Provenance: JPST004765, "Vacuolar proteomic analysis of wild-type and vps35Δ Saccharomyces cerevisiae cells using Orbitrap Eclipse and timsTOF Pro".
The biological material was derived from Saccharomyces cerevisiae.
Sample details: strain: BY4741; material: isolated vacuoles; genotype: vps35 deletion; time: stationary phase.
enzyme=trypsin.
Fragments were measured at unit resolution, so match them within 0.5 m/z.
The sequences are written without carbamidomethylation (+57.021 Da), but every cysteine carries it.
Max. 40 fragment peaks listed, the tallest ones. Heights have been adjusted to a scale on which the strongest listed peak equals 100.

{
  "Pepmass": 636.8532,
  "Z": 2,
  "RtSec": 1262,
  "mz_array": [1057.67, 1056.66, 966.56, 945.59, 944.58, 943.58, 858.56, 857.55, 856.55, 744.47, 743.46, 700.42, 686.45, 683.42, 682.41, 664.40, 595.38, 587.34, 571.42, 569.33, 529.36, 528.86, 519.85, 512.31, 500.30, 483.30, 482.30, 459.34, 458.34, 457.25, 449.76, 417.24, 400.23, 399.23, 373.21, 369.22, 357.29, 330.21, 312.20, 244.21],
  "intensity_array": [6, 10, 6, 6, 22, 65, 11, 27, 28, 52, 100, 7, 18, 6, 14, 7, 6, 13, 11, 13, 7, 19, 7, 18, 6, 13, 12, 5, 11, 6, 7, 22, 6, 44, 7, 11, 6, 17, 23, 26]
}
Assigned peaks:
244.21 y2
312.20 b3-H2O
330.21 b3
357.29 y3
399.23 b4-H2O
417.24 b4
458.34 y4
512.31 b5-H2O
519.85 y10-H2O++
528.86 y10++
569.33 b6-H2O
571.42 y5
587.34 b6
686.45 y6
743.46 y7
744.47 y7 M+1
856.55 y8
943.58 y9
944.58 y9 M+1
1056.66 y10
1057.67 y10 M+1
Likeliest peptide: DTLSIGDLTIPK - confident, 99%
Backbone bonds with an ion: 9 of 11
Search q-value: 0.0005
Protein match: Saccharopepsin (PEP4, P07267)
Residues: 164-175
Precursor neutral mass: 1271.692 Da
Specificity: one end was not made by the enzyme